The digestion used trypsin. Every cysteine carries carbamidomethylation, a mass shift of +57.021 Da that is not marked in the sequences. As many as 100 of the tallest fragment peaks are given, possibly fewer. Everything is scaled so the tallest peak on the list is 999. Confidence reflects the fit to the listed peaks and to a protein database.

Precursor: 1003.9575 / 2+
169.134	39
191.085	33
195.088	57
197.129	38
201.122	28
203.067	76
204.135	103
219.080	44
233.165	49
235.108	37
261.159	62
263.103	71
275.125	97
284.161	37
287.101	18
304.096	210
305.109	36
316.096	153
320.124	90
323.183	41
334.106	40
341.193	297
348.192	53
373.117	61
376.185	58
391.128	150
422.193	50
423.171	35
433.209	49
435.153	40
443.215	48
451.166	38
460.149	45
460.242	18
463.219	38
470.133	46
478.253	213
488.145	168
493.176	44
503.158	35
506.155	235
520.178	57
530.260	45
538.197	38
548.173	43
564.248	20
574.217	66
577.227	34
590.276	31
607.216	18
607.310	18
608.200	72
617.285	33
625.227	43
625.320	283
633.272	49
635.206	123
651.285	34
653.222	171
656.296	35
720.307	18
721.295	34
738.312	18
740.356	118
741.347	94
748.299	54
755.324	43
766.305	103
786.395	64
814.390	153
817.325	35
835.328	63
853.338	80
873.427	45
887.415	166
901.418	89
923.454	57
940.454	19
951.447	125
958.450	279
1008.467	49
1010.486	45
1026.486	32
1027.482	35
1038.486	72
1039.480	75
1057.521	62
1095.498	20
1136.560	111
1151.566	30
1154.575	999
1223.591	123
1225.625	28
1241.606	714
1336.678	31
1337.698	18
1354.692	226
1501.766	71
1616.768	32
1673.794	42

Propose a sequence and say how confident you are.
DSMGDFLSPVAFDFHHGK
Match probability: 99%
Competing matches: nothing close

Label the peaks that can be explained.
204.135 [y2] | 341.193 [y3] | 478.253 [y4] | 625.320 [y5] | 887.415 [y7] | 958.450 [y8] | 1057.521 [y9] | 1154.575 [y10] | 1241.606 [y11] | 1354.692 [y12] | 1501.766 [y13] | 1673.794 [y15] | 203.067 [b2] | 334.106 [b3] | 391.128 [b4] | 506.155 [b5] | 653.222 [b6] | 766.305 [b7] | 853.338 [b8] | 323.183 [y3-H2O] | 460.242 [y4-H2O] | 1136.560 [y10-H2O] | 1223.591 [y11-H2O] | 1336.678 [y12-H2O] | 316.096 [b3-H2O] | 373.117 [b4-H2O] | 488.145 [b5-H2O] | 748.299 [b7-H2O] | 835.328 [b8-H2O] | 625.227 [a6] | 738.312 [a7] | 169.134 [internal PV-CO] | 191.085 [internal SM-CO] | 195.088 [internal HG] | 197.129 [internal PV] | 201.122 [internal LS] | 219.080 [internal SM] | 233.165 [internal FL-CO] | 235.108 [internal DF-CO] | 261.159 [internal FL] | 263.103 [internal DF] | 275.125 [internal HH] | 284.161 [internal SPV] | 304.096 [internal MGD] | 320.124 [internal GDF] | 348.192 [internal FLS] | 376.185 [internal DFL] | 422.193 [internal FHH] | 433.209 [internal GDFL] | 451.166 [internal MGDF] | 463.219 [internal DFLS] | 530.260 [internal PVAFD]

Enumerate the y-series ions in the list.
y2, y3, y4, y5, y7, y8, y9, y10, y11, y12, y13 and y15.

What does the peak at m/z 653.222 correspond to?
m/z 653.222 is labelled b6, which refers to the first 6 residues (DSMGDF), charge 1+.

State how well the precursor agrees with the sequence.
Calculated m/z: 1003.9569; error: +0.6 ppm.